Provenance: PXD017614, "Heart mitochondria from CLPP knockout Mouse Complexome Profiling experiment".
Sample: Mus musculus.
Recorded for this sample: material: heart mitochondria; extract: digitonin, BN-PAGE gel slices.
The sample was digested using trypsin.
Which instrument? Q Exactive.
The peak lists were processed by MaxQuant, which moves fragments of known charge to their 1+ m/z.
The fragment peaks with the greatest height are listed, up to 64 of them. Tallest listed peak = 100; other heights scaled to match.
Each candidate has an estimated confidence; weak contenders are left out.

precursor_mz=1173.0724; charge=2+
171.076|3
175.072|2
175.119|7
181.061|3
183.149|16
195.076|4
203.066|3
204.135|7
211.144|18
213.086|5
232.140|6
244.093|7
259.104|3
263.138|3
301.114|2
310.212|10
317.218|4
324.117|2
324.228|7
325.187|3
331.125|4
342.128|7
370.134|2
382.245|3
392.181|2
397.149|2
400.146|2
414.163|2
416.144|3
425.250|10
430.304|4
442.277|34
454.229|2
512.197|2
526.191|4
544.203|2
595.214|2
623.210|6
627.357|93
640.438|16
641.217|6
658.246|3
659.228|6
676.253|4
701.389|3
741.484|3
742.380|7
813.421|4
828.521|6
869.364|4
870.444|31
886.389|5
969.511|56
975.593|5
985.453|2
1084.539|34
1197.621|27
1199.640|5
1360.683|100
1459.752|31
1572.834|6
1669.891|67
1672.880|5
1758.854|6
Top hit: GAN(deam)SSSGNPLVYLDVGADGQPLGR
Estimated confidence: probable
PTMs: deamidation on N3; Elemental formula: C99H157N29O37; Theoretical neutral mass: 2344.1295 Da; Matched intensity: 83%; Cleavages seen: 16 of 23; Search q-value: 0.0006; Precursor neutral mass: 2344.130 Da; Order not fixed by the main ion series: G1-N3, S5-N8, G19-Q20, P21-L22
Assigned peaks:
175.072,int(SS)
175.119,y1+
183.149,int(PL-CO)
203.066,int(N(deam)S)
211.144,int(PL)
232.140,y2+
244.093,b3+
259.104,int(SGN)
263.138,int(VY)
301.114,int(DGQ)
310.212,int(PLV)
325.187,int(NPL)
331.125,b4+
392.181,int(YLD)
400.146,b5-H2O+
425.250,y4-NH3+
442.277,y4+
544.203,b7-H2O+
627.357,y6+
658.246,b8-H2O+
659.228,b8-NH3+
676.253,b8+
701.389,int(PLVYLD)
742.380,y7+
813.421,y8+
869.364,b10-NH3+
870.444,y9+
886.389,b10+
969.511,y10+
985.453,b11+
1084.539,y11+
1197.621,y12+
1360.683,y13+
1459.752,y14+
1572.834,y15+
1669.891,y16+